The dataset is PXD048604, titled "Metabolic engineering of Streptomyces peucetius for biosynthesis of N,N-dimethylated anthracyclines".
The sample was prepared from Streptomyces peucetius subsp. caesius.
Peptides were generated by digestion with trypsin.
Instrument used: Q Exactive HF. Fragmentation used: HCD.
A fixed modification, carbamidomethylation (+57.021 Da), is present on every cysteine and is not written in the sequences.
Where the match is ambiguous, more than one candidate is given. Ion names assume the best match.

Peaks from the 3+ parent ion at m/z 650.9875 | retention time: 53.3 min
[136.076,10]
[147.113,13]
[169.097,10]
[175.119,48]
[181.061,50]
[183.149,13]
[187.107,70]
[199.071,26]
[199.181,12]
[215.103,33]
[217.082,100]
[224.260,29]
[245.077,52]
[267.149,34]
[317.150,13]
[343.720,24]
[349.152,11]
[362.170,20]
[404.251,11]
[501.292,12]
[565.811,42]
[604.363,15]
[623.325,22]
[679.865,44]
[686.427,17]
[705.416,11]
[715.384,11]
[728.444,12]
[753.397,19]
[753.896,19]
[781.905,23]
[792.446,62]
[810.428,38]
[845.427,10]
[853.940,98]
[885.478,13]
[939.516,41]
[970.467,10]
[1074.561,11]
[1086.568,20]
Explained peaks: 175.119: y1 +R, 686.427: y5, 343.720: y5^2, 501.292: y8^2 +VTD, 565.811: y9^2 +E, 623.325: y10^2 +D, 679.865: y11^2 +I, 753.397: y12^2 +F, 781.905: y13^2 +G, 810.428: y14^2 +G, 853.940: y15^2 +S, 245.077: b2 +DE, 885.478: y7-NH3, 845.427: y15-NH3^2, 217.082: a2, 349.152: internal-SGGF, 753.896: y12^2 iso1
Peptide candidates:
1. DESGGFIDEVTDREILR: 99%
Calculated mass: 1949.9330 Da; Precursor error: +3.9 ppm; Matched intensity: 52%; Bonds covered: 10 of 16; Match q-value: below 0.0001; Neutral mass: 1949.941 Da